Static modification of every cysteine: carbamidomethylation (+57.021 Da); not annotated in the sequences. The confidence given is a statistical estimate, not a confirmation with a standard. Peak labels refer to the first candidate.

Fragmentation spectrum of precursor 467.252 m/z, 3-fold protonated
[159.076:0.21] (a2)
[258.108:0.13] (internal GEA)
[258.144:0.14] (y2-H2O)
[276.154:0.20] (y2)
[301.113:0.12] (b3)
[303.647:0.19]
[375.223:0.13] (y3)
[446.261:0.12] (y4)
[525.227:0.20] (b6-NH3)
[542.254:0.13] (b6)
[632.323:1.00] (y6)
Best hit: DANIGALLGEAVEK
Match confidence: 0.90
Competing matches: none
Molecular formula: C60H102N16O22; Matched intensity: 92%; Cleavages seen: 6 of 13; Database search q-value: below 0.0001; Protein's organism: Amycolatopsis mediterranei; Stretches of unproven order: D1-N3, I4-A6, G9-E10, E13-K14

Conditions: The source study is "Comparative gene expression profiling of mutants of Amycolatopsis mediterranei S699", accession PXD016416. Sample species: Amycolatopsis mediterranei S699. Sample conditions: material: cells. Protein cleavage by trypsin. Which instrument? Q Exactive.